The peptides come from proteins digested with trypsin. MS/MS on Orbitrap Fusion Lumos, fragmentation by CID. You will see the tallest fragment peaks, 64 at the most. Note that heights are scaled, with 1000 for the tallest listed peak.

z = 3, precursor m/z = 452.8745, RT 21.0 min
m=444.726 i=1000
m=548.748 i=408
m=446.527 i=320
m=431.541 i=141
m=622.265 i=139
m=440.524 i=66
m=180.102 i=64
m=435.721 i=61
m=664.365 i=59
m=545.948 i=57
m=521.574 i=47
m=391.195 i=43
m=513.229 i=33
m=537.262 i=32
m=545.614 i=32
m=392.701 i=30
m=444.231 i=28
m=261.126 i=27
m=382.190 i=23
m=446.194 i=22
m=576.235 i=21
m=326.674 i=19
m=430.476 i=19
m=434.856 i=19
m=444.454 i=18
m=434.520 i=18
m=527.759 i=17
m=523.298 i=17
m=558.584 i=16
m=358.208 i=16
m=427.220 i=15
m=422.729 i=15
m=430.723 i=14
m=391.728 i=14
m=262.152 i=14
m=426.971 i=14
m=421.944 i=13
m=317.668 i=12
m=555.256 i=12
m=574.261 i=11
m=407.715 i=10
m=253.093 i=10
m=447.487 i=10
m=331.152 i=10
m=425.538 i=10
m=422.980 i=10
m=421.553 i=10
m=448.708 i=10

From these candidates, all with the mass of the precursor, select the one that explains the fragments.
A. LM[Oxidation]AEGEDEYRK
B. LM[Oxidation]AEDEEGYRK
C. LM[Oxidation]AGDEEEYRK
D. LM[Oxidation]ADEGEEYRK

Answer: B, LM[Oxidation]AEDEEGYRK. Count of matched b and y ions: 5 for A, 10 for B, 4 for C and 6 for D.

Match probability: 0.99
What each peak is:
523.298: y4
262.152: y4(2+)
326.674: y5(2+)
391.195: y6(2+)
448.708: y7(2+)
513.229: y8(2+)
548.748: y9(2+)
622.265: y10(2+)
261.126: b2
576.235: b5
317.668: y5-H2O(2+)
382.190: y6-H2O(2+)
431.541: precursor-CH4SO(3+)